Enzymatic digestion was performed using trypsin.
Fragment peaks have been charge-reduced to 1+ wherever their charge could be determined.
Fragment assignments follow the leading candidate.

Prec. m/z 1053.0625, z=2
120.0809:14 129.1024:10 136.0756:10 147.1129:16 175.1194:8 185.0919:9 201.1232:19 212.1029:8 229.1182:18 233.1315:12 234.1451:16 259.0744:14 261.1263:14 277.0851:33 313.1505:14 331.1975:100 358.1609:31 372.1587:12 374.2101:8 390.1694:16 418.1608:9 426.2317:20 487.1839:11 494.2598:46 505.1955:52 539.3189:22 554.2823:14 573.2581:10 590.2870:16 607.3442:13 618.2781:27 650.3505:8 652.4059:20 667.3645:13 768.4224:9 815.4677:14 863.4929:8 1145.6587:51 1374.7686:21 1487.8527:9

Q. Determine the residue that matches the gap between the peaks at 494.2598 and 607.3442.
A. The spacing of 113.0844 matches leucine or isoleucine (L/I), whose residue mass is 113.0841.

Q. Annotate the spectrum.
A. {"y1-H2O": 129.1024, "immonium Y": 136.0756, "y1": 147.1129, "internal-PS": 185.0919, "a2": 201.1232, "internal-PN": 212.1029, "b2": 229.1182, "internal-M[Oxidation]L-CO": 233.1315, "y2": 234.1451, "internal-EM[Oxidation]-H2O": 259.0744, "internal-M[Oxidation]L": 261.1263, "internal-EM[Oxidation]": 277.0851, "internal-PNT": 313.1505, "y3": 331.1975, "b3": 358.1609, "internal-LEM[Oxidation]-H2O": 372.1587, "internal-M[Oxidation]LL": 374.2101, "internal-LEM[Oxidation]": 390.1694, "internal-PNTL": 426.2317, "b4-H2O": 487.1839, "y4": 494.2598, "b4": 505.1955, "internal-PNTLL": 539.3189, "b5-CH4SO": 554.2823, "a5": 590.2870, "y5": 607.3442, "b5": 618.2781, "internal-PNTLLL": 652.4059, "b6-CH4SO": 667.3645, "b7-CH4SO": 768.4224, "y10": 1145.6587, "y12": 1374.7686, "y13": 1487.8527}

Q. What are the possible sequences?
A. DLEM[Oxidation]LLTQPNTLLLYPSK (secure)

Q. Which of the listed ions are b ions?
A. b2, b3, b4 and b5.